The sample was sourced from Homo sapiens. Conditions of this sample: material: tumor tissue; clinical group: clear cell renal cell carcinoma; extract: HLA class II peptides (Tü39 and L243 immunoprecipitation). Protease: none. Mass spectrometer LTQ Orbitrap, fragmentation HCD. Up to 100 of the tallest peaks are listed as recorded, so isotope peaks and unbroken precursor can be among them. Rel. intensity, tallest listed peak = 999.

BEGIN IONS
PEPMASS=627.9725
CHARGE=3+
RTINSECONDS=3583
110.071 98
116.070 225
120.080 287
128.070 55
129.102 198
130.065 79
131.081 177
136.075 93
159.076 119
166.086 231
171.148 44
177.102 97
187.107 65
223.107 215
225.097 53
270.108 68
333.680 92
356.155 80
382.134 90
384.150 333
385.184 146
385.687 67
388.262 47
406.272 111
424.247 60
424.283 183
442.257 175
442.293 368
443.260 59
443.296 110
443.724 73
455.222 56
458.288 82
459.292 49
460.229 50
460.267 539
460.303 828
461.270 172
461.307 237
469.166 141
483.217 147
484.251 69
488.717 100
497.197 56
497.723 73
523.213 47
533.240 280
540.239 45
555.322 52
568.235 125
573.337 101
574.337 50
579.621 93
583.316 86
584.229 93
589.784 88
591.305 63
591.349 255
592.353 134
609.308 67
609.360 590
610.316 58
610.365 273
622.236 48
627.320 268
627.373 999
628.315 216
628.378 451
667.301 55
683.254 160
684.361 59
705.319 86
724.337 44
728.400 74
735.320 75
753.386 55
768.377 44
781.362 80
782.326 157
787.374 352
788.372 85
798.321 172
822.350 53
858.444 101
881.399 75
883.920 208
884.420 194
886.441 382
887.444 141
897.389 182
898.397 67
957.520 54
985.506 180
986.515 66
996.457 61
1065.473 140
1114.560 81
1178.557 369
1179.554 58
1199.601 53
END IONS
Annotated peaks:
110.071: Imm-H
116.070: y1
333.680: b6-H2O(2+)
382.134: internal-HED
385.184: b7-H2O(2+)
385.687: b7-H2O(2+) isotope
443.724: b8(2+)
469.166: internal-SHED
484.251: b4
497.197: y4
555.322: a5
583.316: b5
584.229: y5
591.305: b11-H2O(2+)
684.361: b6
787.374: b7
788.372: b7 isotope
798.321: y7
858.444: a8
883.920: b16(2+)
884.420: b16(2+) isotope
886.441: b8
887.444: b8 isotope
897.389: y8
898.397: y8 isotope
957.520: a9
985.506: b9
986.515: b9 isotope
996.457: y9
1199.601: b11
Shortlist:
- RTPEVTCVVVDVSHEDP	near certain
Chemical formula: C79H128N22O29S | Calculated mass: 1880.8938 Da | Share of listed intensity explained: 24% | Cleavages seen: 11 of 16 | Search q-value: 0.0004 | Observed mass: 1880.896 Da | Order taken from the database: R1-E4, H14-D16